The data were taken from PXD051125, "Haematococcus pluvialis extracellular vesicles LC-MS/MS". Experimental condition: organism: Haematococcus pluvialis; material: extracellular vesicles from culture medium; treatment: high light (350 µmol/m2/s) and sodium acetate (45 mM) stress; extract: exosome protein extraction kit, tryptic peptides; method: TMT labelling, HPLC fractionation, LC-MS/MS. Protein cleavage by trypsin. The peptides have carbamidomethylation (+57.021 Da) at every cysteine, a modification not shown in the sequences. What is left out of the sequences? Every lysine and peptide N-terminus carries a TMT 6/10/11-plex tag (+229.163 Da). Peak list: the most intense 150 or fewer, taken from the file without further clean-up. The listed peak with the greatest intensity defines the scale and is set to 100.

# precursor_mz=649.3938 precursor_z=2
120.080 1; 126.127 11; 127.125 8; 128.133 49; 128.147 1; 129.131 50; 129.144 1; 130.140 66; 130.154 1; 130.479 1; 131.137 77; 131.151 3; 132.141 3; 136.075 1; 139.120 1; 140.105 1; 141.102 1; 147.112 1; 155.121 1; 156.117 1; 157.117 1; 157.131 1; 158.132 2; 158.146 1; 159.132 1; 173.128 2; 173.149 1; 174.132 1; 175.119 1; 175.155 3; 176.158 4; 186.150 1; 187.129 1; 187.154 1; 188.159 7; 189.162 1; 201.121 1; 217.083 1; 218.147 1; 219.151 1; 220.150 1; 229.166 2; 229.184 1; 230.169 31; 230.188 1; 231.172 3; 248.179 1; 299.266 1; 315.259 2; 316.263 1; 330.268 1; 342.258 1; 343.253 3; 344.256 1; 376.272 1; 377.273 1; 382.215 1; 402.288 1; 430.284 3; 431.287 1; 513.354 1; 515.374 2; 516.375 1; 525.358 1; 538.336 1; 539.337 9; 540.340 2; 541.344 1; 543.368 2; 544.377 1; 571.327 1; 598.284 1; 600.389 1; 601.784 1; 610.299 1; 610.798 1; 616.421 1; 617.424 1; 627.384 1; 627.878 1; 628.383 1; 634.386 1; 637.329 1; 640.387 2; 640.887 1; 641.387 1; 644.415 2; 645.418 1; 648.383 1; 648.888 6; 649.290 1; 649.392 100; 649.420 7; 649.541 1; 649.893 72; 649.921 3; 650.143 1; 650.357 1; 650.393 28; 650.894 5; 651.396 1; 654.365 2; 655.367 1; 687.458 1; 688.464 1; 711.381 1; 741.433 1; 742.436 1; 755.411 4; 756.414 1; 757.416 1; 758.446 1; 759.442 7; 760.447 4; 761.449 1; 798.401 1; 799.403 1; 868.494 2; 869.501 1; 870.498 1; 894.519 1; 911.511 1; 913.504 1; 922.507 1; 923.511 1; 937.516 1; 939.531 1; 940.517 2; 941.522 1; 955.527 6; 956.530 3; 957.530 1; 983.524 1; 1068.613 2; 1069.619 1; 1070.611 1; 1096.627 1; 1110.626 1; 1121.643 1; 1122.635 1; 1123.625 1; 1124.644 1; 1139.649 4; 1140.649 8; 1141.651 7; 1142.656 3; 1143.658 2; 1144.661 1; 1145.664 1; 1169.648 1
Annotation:
y1+ 376.272
y2+ 539.337
y3+ 654.365
y4+ 755.411
y5+ 868.494
y6+ 955.527
b1+ 343.253
b2+ 430.284
b3+ 543.368
b4+ 644.415
b5+ 759.442
b6+ 922.507
y6-H2O+ 937.516
b3-H2O+ 525.358
b5-H2O+ 741.433
a1+ 315.259
a2+ 402.288
a3+ 515.374
a4+ 616.421
parent-H2O++ 640.387
parent++ 649.392
immonium Y 136.075
tag ion 230.169
tag reporter 126.127
tag reporter 127.125
tag reporter 128.133
tag reporter 129.131
tag reporter 129.144
tag reporter 130.140
tag reporter 131.137
tag reporter 131.151
tag reporter iso1 132.141
tag ion iso1 231.172
a1+ iso1 316.263
b1+ iso1 344.256
y1+ iso1 377.273
b2+ iso1 431.287
a3+ iso1 516.375
y2+ iso1 540.340
y2+ iso2 541.344
a4+ iso1 617.424
parent-H2O++ iso1 640.887
parent-H2O++ iso2 641.387
b4+ iso1 645.418
parent++ iso1 649.893
y3+ iso1 655.367
b5-H2O+ iso1 742.436
y4+ iso1 756.414
y4+ iso2 757.416
b5+ iso1 760.447
b5+ iso2 761.449
y5+ iso1 869.501
y5+ iso2 870.498
b6+ iso1 923.511
y6+ iso1 956.530
y6+ iso2 957.530
Leading candidate: LSLTDYK (confidence 99%)
Matched intensity: 81%
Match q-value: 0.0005
Order taken from the database: none